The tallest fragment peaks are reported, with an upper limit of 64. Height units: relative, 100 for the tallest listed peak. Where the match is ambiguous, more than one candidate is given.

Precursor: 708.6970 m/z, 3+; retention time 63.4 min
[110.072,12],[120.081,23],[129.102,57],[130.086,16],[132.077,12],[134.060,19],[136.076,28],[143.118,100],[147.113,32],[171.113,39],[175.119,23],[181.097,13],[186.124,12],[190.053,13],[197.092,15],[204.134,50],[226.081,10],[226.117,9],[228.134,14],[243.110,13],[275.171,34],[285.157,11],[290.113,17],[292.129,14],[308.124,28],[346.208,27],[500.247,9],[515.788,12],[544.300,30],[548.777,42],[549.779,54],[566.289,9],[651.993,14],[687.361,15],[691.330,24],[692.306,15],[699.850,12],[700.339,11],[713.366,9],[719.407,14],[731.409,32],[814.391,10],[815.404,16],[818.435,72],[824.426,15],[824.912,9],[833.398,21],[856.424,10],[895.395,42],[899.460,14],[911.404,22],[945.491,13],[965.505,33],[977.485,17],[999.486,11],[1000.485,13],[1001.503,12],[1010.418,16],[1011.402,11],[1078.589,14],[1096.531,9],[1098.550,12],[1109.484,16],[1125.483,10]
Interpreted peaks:
147.113 y1 +K
204.134 y2 +G
275.171 y3 +A
346.208 y4 +A
731.409 y8
818.435 y9 +S
965.505 y10 +F
1078.589 y11 +L
977.485 y18++
651.993 y18+++
171.113 b2 +AV
285.157 b3 +N
899.460 b8
833.398 b15++
129.102 y1-H2O
130.086 y1-NH3
186.124 y2-H2O
945.491 y18-CH4SO++
143.118 a2
687.361 parent-CH4SO+++
292.129 internal-FSG
120.081 immonium F
Shortlist: {"AVNQDKKN[Deamidated]M[Oxidation]LFSGTNIAAGK": 0.90}
Mods: deamidation on N8 and oxidation on M9
Formula: C90H150N26O31S
Calculated monoisotopic mass: 2123.0681 Da
Precursor mass error: +0.5 ppm
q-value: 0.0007
Precursor neutral mass: 2123.069 Da
Order not shown by the fragments: A1-V2, Q4-N8, G13-N15

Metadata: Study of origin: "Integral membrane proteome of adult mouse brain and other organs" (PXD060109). Sample organism: Mus musculus. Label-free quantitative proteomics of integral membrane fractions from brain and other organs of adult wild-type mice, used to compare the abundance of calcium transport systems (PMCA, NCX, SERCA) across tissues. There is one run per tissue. The sample: genotype: wild type; material: skeletal muscle; extract: integral membrane fraction (carbonate-extracted); time: adult. Cleavage enzyme: trypsin.